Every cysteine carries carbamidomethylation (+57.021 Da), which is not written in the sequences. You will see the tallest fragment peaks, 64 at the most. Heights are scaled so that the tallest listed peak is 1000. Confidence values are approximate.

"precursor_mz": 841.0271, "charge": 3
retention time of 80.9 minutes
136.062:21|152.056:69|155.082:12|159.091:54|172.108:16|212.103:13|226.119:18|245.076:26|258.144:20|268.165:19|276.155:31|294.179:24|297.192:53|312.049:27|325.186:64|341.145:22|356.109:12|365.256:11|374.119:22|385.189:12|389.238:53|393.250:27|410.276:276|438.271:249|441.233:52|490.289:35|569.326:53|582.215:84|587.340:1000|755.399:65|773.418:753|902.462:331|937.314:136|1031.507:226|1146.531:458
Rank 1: LGPGLPQDGS[Phospho]DEEDEEWPTLEK
Confidence: 0.99
Modified residues: phosphorylation on S10; Monoisotopic mass: 2520.0581 Da; Matched intensity: 90%; Bonds covered: 11 of 21; Protein: Bystin (Bysl, O54825); Residues: 88-109; Species: Mus musculus; Neutral mass: 2520.059 Da
Interpreted peaks: 155.08 -> int. GP | 159.09 -> W immonium | 212.10 -> int. GPG | 226.12 -> int. PQ | 245.08 -> int. DE | 258.14 -> y2-H2O | 268.17 -> b3 | 276.16 -> y2 | 297.19 -> a4 | 325.19 -> b4 | 341.15 -> int. PQD | 356.11 -> int. DEE-H2O | 374.12 -> int. DEE | 385.19 -> int. WPT | 389.24 -> y3 | 410.28 -> a5 | 438.27 -> b5 | 441.23 -> int. PTLE | 490.29 -> y4 | 569.33 -> y5-H2O | 587.34 -> y5 | 755.40 -> y6-H2O | 773.42 -> y6 | 902.46 -> y7 | 1031.51 -> y8 | 1146.53 -> y9

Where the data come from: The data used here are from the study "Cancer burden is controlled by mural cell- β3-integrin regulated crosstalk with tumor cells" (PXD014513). This sample is of Mus musculus origin. The study asks how beta3-integrin on mural cells (pericytes) controls paracrine crosstalk with tumor cells. Phosphoproteomes were compared between wild-type and beta3-integrin-null pericytes, and between B16F0 melanoma cells treated for 24 hours with conditioned medium from wild-type or beta3-integrin-null pericytes. Protein cleavage by trypsin. Which instrument? Q Exactive Plus.